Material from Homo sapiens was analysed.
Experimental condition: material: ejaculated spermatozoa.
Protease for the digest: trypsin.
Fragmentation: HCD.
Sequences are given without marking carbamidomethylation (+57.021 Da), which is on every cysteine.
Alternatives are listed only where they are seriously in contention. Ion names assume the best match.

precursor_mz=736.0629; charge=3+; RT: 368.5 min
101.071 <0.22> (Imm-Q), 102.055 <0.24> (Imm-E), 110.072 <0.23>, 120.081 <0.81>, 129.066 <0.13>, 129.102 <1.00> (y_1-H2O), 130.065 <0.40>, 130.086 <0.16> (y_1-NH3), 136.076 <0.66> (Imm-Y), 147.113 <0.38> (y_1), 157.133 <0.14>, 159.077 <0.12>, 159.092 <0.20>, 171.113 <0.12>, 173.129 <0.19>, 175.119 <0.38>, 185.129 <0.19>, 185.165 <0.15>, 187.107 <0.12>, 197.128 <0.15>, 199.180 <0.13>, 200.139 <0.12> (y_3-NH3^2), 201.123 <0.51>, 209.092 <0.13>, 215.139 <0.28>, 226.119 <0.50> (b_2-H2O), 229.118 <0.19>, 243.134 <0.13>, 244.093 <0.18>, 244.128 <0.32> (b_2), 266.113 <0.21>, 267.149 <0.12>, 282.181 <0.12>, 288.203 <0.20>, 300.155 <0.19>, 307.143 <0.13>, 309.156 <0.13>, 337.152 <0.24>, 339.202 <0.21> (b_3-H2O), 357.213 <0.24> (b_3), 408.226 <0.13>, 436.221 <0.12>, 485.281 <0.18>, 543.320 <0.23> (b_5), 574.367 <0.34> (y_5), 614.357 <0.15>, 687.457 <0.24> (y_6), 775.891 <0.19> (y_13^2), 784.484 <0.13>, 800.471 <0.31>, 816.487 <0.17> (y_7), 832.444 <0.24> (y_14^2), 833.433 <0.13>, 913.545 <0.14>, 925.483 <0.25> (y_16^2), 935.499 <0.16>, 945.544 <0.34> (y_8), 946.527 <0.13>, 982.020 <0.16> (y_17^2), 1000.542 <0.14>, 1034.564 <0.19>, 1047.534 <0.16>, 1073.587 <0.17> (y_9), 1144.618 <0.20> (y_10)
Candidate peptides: {"DKLSVLYNEAQEELSALRK": "99%"}
Mods: none | Molecular formula: C96H160N26O33 | Precursor error: +1.2 ppm | Matched intensity: 44% | Cleavages seen: 11 of 18 | From protein: Centrosomal protein of 135 kDa (CEP135, Q66GS9) | Position in protein: 534-552 | Organism: Homo sapiens | Precursor neutral mass: 2205.167 Da | Stretches of unproven order: D1-K2, S4-V5, Y7-E9, S15-R18